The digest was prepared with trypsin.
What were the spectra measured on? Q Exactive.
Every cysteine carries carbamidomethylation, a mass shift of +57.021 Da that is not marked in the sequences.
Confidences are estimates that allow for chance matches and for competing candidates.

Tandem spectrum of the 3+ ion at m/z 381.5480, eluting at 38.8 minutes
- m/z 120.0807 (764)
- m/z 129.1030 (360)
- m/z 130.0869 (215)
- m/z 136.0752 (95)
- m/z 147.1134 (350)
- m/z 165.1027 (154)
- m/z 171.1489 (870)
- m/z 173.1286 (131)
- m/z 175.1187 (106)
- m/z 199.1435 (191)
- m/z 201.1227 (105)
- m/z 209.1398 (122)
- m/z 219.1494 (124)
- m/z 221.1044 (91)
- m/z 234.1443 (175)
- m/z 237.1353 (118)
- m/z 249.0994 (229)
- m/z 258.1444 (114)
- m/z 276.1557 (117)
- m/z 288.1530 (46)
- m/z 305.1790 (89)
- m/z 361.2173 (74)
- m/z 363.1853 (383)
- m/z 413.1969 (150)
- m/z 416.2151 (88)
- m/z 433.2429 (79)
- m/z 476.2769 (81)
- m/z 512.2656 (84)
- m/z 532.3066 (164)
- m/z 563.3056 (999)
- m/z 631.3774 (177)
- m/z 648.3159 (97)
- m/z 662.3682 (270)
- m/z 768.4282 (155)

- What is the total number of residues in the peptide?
  Residues: 10.

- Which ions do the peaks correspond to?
  y1 147.1134
y2 234.1443
y3 305.1790
y4 433.2429
y5 532.3066
y6 631.3774
y7 768.4282
b4 512.2656
y1-H2O 129.1030
y1-NH3 130.0869
y3-NH3 288.1530
y4-NH3 416.2151
y5-NH3++ 258.1444
a2 219.1494
immonium F 120.0807

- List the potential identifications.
  * VFQHVVQASK 0.99

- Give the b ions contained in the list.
  b4.

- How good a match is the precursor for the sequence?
  By calculation the m/z is 381.5487, which means an error of -1.9 ppm.

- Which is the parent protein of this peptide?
  Plasminogen activator inhibitor 1 (Serpine1, P20961), residues 42 to 51.